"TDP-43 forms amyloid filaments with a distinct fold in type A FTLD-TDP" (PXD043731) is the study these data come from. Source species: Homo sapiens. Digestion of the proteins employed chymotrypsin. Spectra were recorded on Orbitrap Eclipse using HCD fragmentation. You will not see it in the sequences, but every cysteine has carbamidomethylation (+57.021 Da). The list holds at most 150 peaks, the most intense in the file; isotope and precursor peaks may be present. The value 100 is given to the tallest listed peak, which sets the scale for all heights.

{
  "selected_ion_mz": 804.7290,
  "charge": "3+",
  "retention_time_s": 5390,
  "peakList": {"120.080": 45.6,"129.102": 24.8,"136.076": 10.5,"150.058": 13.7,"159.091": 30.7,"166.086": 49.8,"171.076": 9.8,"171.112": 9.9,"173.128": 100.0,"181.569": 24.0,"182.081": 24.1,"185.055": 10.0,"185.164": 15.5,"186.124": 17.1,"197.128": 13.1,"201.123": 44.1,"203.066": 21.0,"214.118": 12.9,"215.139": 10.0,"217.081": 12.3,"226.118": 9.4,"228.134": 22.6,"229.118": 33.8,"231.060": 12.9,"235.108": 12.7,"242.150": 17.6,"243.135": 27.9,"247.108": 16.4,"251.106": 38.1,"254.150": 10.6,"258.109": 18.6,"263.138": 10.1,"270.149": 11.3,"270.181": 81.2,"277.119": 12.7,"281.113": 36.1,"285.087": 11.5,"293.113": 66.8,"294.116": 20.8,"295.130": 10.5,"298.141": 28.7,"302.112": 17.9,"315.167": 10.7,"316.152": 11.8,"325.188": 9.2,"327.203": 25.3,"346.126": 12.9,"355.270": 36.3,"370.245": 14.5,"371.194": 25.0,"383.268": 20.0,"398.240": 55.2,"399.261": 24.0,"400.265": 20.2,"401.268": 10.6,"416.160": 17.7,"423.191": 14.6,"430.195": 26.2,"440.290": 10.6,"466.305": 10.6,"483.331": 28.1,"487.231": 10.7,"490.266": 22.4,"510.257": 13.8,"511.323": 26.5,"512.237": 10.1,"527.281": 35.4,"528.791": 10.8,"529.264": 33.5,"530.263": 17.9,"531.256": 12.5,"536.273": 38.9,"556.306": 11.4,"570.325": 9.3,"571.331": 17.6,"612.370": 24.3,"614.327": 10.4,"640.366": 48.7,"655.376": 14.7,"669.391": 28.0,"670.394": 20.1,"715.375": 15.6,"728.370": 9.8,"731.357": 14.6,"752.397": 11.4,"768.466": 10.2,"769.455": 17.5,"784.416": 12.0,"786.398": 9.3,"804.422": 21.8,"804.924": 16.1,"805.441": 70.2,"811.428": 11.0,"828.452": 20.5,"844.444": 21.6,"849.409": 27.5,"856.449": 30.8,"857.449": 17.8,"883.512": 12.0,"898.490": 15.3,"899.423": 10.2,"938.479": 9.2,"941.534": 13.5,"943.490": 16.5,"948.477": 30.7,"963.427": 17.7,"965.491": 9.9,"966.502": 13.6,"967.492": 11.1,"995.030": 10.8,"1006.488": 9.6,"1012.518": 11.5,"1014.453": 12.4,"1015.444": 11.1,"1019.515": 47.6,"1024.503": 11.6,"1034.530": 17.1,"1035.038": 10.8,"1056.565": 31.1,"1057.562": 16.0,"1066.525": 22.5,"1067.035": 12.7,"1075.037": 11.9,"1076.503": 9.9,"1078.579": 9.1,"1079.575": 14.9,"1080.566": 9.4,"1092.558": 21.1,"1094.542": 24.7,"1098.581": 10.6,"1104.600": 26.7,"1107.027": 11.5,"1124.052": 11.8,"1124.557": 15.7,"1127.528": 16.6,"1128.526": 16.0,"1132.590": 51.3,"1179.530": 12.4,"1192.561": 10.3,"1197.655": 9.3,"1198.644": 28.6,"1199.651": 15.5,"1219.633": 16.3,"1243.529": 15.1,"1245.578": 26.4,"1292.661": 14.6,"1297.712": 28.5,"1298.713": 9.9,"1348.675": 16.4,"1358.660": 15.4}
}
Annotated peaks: 120.080 F immonium, 166.086 y1, 173.128 a2, 201.123 b2, 281.113 y2, 528.791 b10 2+, 614.327 b6, 715.375 b7, 811.428 b8-NH3, 828.452 b8, 849.409 y14 2+, 941.534 b9, 943.490 b17-H2O 2+, 1014.453 y8, 1056.565 b10, 1057.562 b10 isotope, 1066.525 b19 2+, 1067.035 b19 2+ isotope, 1124.052 b20 2+, 1124.557 b20 2+ isotope, 1179.530 y10-CH4SO, 1243.529 y10
Top hit: TVGNNKTLLDIDNTRM[+15.9949]TLDDF
Estimated probability: 0.90
Theoretical neutral mass: 2411.1639 Da
Precursor mass error: +0.5 ppm
Intensity explained: 18%
Backbone bonds with an ion: 10 of 20
Precursor neutral mass: 2411.165 Da
Order not shown by the fragments: T1-V2, G3-K6, D12-N13, T14-D19
Probably co-isolated: DSINVIDVNKVVEY, charge 2, m/z 803.92; its peaks: 182.081 y1, 203.066 b2, 316.152 b3, 430.195 b4, 529.264 b5, 965.491 y8, 1078.579 y9, 1098.581 b10